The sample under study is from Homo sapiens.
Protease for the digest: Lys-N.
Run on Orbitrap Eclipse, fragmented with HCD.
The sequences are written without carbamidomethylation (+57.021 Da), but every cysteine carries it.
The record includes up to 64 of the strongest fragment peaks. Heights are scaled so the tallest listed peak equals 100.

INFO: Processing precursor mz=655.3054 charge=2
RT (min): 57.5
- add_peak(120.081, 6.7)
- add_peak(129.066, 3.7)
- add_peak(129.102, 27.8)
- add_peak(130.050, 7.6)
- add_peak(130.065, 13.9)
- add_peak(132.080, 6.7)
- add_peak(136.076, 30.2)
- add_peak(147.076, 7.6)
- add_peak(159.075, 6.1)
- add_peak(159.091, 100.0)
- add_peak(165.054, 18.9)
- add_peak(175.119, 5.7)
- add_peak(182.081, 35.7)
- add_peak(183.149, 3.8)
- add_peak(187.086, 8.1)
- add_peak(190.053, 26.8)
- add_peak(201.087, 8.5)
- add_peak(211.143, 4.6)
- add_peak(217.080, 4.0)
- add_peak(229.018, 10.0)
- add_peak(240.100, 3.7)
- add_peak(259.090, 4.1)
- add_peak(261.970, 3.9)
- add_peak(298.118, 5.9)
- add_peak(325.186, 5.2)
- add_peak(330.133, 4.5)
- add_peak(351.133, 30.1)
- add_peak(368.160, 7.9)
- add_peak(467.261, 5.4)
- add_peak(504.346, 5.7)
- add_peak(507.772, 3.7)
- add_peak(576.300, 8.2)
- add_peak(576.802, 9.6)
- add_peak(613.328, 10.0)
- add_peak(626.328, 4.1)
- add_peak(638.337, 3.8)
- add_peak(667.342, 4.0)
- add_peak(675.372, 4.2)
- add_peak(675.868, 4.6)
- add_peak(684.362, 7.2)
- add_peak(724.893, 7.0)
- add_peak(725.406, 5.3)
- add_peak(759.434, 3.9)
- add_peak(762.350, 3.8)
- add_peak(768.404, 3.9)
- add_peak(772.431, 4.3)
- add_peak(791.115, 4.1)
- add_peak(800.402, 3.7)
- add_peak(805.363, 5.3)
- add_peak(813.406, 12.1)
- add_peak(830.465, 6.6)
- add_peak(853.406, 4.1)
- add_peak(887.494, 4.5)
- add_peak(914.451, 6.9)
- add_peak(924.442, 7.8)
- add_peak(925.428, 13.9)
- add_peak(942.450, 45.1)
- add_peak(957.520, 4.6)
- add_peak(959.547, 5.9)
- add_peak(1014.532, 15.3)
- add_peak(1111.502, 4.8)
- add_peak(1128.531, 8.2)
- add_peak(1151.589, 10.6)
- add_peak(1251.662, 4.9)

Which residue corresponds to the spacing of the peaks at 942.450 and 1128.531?
Taking the difference yields 186.081, in agreement with tryptophan (W), residue mass 186.079.

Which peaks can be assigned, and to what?
182.081 (y1), 368.160 (y2), 613.328 (b5), 684.362 (b6), 813.406 (b7), 942.450 (b8), 1128.531 (b9), 467.261 (b4-NH3), 667.342 (b6-NH3), 924.442 (b8-H2O), 925.428 (b8-NH3), 1111.502 (b9-NH3), 914.451 (a8), 201.087 (EA internal), 259.090 (EE internal), 136.076 (immonium Y), 159.091 (immonium W)

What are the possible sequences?
KNLQEAEEWY
Estimated probability: 0.99

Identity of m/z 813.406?
The peak at m/z 813.406 is b7: the first 7 residues (KNLQEAE), charge 1+.